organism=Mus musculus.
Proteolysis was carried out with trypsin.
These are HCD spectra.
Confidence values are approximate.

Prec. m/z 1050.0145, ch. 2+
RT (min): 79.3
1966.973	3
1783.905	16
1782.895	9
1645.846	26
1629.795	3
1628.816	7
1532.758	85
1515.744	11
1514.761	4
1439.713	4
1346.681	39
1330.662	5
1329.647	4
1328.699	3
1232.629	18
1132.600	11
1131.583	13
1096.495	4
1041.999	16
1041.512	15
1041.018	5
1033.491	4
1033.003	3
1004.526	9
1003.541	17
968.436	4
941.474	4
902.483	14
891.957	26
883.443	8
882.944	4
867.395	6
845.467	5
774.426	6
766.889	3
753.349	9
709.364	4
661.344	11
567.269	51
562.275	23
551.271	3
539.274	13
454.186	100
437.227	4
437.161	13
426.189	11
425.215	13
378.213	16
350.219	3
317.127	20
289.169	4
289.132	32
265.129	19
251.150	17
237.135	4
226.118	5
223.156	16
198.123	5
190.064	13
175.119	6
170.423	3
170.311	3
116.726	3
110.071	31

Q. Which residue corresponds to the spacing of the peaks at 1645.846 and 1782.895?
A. The step is 137.049; histidine (H) has residue mass 137.059 and matches it.

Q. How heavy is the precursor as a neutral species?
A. 2098.014 Da, the result of (m/z minus 1.00728) times 2.

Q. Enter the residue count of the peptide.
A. It contains 17 residues.

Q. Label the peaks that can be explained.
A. 110.07: imm(H), 175.12: y1, 190.06: a1, 223.16: internal HI-28, 237.14: internal VH, 251.15: internal HI, 289.13: a2, 317.13: b2, 350.22: internal VHI, 425.22: y3, 426.19: a3, 437.23: internal HIW, 454.19: b3, 539.27: a4, 551.27: internal HIWN, 562.28: y4, 567.27: b4, 661.34: y5, 753.35: b5, 766.89: y13^2, 774.43: y6, 845.47: y7, 867.40: b6, 882.94: y15-18^2, 883.44: y15-17^2, 891.96: y15^2, 902.48: y8, 941.47: y16^2, 968.44: b7, 1003.54: y9, 1041.02: precursor-18^2, 1041.51: precursor-17^2, 1096.50: b8, 1131.58: y10, 1232.63: y11, 1329.65: y12-17, 1346.68: y12, 1514.76: y13-18, 1515.74: y13-17, 1532.76: y13, 1628.82: y14-17, 1645.85: y14, 1782.90: y15, 1783.91: y15 isotope

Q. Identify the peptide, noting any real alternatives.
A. (cam)-C(cam)VHIWNTQTGALVHSYR [90%]

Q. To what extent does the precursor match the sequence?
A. Theoretical m/z 1050.0156; mass error -1.1 ppm.

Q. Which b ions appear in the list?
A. b2, b3, b4, b5, b6, b7 and b8.

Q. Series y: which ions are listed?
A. y1, y3, y4, y5, y6, y7, y8, y9, y10, y11, y12, y13, y14, y15 and y16.